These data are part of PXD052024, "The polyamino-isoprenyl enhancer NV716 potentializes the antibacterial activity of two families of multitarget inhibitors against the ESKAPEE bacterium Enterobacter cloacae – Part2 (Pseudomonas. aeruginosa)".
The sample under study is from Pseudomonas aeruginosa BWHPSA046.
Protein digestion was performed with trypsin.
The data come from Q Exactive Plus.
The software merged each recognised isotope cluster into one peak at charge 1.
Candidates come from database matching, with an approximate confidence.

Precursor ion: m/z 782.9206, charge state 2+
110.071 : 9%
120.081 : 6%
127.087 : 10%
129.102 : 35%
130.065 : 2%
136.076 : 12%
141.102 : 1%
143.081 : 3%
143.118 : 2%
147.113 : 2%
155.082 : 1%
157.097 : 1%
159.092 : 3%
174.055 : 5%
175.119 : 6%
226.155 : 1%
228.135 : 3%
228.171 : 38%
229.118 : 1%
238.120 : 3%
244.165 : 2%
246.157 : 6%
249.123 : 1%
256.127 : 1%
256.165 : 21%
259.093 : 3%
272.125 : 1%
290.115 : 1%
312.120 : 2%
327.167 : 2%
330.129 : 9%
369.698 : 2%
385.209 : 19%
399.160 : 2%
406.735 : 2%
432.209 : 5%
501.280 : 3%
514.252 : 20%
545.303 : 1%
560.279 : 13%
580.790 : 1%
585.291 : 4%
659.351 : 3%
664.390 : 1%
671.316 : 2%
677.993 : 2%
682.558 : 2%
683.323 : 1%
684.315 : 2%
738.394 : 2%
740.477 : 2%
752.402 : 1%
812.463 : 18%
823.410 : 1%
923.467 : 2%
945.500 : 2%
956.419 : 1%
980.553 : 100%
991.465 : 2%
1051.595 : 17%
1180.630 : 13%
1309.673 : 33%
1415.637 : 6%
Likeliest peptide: (cam)-VVEEAPAPGLGAELR
Estimated probability: 90%
Lower-ranked matches: nothing close
Modified residues: carbamidomethylation on the N-terminus
Molecular formula: C68H113N19O23
Calculated monoisotopic mass: 1563.8257 Da
Precursor mass error: +0.6 ppm
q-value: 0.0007
Precursor neutral mass: 1563.827 Da
Residues whose order the peaks leave open: P6-A7, P8-L10, G11-L14
What each peak is: 127.087 internal PG-CO, 129.102 a1, 155.082 internal PG, 157.097 b1, 175.119 y1, 228.135 internal GLG, 228.171 a2, 229.118 internal VE, 256.165 b2, 259.093 internal EE, 312.120 internal EEA-H2O, 330.129 internal EEA, 385.209 b3, 406.735 y8++, 514.252 b4, 545.303 y5, 585.291 b5, 812.463 y8, 980.553 y10, 1051.595 y11, 1180.630 y12, 1309.673 y13